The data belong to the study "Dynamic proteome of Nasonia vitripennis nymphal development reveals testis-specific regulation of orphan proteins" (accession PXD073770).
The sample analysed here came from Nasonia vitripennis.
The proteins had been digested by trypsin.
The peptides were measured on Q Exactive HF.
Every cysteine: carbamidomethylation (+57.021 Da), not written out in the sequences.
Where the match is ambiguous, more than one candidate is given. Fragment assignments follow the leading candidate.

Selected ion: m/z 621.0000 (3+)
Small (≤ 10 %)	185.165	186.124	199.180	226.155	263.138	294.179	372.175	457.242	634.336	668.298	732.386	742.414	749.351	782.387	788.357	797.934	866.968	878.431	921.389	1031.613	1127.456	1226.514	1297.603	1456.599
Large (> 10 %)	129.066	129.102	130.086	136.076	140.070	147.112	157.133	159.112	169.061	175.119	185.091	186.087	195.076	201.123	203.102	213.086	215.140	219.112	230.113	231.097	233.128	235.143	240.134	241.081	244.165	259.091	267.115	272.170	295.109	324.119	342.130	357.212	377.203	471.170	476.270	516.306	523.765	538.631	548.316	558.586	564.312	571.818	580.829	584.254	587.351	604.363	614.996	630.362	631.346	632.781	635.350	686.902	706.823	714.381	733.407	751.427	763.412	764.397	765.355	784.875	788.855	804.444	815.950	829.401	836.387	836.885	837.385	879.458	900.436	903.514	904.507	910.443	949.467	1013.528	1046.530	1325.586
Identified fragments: y11^2 (630.362) | y1-H2O (129.102) | y12^2 (686.902) | y7 (804.444) | y1 (147.112) | y14^2 (815.950) | prec-H2O^3 (614.996) | y13^2 (751.427) | b4-H2O (471.170) | b3-H2O (342.130) | b2-H2O (213.086) | y8 (903.514) | y1-NH3 (130.086) | y10^2 (580.829) | y9^2 (516.306) | y3 (377.203) | a2 (203.102) | b2 (231.097) | b5-H2O (584.254) | y6 (733.407) | int VEK (357.212) | y5 (604.363) | y10-H2O^2 (571.818) | y4 (476.270) | y9 (1031.613) | y13-H2O^2 (742.414) | int EEI (372.175)
First choice: ETEEIVEKVAEKVTEK (confidence 99%)
Chemical formula: C80H137N19O31; Monoisotopic mass: 1859.9728 Da; Error: +2.9 ppm; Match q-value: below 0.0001; Measured neutral mass: 1859.978 Da